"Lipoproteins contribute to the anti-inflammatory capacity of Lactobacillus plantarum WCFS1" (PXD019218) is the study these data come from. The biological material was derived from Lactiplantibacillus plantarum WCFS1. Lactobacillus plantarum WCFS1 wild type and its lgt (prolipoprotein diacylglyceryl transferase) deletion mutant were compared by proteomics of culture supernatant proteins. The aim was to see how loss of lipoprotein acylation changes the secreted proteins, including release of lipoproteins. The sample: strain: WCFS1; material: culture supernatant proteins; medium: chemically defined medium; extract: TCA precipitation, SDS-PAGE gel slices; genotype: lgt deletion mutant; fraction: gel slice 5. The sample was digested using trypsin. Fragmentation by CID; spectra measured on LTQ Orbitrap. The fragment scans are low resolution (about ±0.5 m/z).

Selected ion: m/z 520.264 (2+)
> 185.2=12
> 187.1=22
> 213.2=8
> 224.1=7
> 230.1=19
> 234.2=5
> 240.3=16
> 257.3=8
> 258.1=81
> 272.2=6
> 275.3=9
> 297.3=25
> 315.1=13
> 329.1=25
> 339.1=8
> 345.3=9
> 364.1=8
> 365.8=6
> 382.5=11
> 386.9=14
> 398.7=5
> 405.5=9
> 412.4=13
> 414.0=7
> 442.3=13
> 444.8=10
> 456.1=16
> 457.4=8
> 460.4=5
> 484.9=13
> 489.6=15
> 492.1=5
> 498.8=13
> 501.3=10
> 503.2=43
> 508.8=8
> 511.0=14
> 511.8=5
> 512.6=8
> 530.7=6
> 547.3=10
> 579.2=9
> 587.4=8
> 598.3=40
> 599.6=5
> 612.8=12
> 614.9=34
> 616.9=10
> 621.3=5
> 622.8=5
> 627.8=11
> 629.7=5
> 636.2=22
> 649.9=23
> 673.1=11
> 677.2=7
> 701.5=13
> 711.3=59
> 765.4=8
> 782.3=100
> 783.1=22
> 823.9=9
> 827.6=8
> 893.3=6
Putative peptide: AWAISNYSK (0.99)
Modifications: none
Chemical formula: C48H70N12O14
Monoisotopic mass: 1038.5134 Da
Intensity explained: 38%
Cleavages seen: 6 of 8
Measured neutral mass: 1038.513 Da
Fragment assignments: y2 (234.2), y5 (598.3), y6 (711.3), y7 (782.3), y8++ (484.9), b2 (258.1), b3 (329.1), b4 (442.3), b8 (893.3), y7-NH3 (765.4), a2 (230.1)